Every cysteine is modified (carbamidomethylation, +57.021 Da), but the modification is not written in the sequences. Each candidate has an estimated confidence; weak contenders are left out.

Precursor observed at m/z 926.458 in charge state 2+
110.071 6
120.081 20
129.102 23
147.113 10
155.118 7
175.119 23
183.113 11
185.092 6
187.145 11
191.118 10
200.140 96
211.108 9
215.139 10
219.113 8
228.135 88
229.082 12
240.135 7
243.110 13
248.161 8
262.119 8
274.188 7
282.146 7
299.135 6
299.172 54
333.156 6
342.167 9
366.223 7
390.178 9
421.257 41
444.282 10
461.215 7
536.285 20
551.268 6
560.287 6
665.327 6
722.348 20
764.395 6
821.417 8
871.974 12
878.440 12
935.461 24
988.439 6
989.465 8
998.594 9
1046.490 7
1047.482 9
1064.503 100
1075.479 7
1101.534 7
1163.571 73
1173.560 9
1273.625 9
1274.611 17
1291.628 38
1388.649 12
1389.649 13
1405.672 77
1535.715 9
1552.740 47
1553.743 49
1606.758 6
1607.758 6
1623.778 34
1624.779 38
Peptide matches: no reliable match
Precursor neutral mass: 1850.901 Da

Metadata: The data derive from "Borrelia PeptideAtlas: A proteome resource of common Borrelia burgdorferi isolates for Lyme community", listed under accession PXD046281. The sample analysed here came from Borreliella burgdorferi. The sample: run type: fraction series; strain: B31-5A4; extract: total proteome, high pH reversed-phase fractionation; fraction: fraction 3.